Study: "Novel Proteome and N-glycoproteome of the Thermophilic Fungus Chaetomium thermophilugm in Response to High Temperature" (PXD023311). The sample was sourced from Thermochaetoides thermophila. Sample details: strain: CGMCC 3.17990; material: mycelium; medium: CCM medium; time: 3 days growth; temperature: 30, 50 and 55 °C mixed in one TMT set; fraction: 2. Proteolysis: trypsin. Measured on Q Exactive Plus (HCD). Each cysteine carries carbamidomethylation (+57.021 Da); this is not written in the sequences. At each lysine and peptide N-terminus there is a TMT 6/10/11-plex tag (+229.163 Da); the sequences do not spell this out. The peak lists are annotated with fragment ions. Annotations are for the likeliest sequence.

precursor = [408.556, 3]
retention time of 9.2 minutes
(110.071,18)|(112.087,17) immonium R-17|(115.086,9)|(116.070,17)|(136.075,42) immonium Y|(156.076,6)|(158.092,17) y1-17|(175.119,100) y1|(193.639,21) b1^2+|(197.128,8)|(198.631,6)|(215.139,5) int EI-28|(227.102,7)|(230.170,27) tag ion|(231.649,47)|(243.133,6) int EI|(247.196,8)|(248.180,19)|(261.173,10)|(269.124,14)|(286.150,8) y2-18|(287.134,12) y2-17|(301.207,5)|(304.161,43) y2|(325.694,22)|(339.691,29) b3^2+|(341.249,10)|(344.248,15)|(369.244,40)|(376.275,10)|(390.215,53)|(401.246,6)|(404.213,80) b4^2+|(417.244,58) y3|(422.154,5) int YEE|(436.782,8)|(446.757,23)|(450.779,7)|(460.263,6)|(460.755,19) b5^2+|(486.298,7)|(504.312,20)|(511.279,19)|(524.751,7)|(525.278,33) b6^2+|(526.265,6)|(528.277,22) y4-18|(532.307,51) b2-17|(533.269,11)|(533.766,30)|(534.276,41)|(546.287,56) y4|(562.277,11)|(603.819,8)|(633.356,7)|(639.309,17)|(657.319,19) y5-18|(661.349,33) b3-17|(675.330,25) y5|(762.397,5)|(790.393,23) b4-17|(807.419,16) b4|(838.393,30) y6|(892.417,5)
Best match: RYEEIER [firm]
Modified residues: only the fixed ones; Elemental formula: C50[13C]4H87N14[15N]O17; Matched intensity: 58%